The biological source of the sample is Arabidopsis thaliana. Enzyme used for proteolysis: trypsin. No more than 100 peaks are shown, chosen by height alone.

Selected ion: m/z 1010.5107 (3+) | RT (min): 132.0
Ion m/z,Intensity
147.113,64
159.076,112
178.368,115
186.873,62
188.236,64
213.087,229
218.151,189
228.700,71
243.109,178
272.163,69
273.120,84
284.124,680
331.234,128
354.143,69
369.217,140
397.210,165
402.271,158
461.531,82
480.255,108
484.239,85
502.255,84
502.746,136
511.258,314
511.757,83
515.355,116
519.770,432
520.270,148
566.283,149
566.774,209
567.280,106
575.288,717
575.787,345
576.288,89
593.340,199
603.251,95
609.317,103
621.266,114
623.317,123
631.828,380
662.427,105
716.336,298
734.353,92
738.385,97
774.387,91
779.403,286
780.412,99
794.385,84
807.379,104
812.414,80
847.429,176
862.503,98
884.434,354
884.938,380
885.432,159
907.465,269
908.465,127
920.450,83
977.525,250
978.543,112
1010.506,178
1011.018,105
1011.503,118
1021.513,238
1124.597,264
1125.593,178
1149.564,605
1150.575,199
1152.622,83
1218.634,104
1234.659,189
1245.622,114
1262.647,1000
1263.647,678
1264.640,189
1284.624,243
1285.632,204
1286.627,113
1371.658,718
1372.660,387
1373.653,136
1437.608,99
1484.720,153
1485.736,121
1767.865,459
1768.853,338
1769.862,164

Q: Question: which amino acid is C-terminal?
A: That is lysine (K).

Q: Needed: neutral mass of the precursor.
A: M = (m/z − 1.00728) × 3 = 3028.510 Da.

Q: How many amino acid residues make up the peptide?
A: Peptide length = 27 residues.

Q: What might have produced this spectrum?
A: TGLAHLE(+57.02)QNQLPDALSC(+57.02)FDEAFLALAK
Chance of being right: 0.90

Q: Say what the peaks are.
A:
ion	m/z
y1	147.113
y2	218.151
y3	331.234
y4	402.271
y5	515.355
y6	662.427
y8	862.503
y9	977.525
y10	1124.597
y11	1284.624
y12	1371.658
y16	1767.865
y16^2+	884.434
b2	159.076
b3	272.163
b5	480.255
b6	593.340
b7	779.403
b8	907.465
b9	1021.513
b9^2+	511.258
b10	1149.564
b10^2+	575.288
b11	1262.647
b11^2+	631.828
b9-H2O^2+	502.255
b9-NH3^2+	502.746
b10-H2O^2+	566.283
b10-NH3^2+	566.774
b11-NH3	1245.622
b11-NH3^2+	623.317
a11	1234.659
parent^3+	1010.506
internal PD	213.087
internal QN	243.109
internal PDA	284.124
internal LPDA	397.210
internal PDALS	484.239
b9^2+ isotope	511.757
b10-NH3^2+ isotope	567.280
b10^2+ isotope	575.787
b10^2+ 2nd isotope	576.288
b7 isotope	780.412
y16^2+ isotope	884.938
y16^2+ 2nd isotope	885.432
b8 isotope	908.465
y10 isotope	1125.593
b10 isotope	1150.575
b11 isotope	1263.647
b11 2nd isotope	1264.640
y11 isotope	1285.632
y11 2nd isotope	1286.627
y12 isotope	1372.660
y12 2nd isotope	1373.653

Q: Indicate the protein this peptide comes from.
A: Transducin/WD40 repeat-like superfamily protein (TWD40-1, F4J0P2), residues 1404 to 1430; number of other genes with the same peptide: 6.

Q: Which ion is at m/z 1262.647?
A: m/z 1262.647 = b11; the first 11 residues (TGLAHLEQNQL), charge 1+.

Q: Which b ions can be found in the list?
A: b2, b3, b5, b6, b7, b8, b9, b10 and b11.

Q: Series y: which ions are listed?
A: y1, y2, y3, y4, y5, y6, y8, y9, y10, y11, y12 and y16.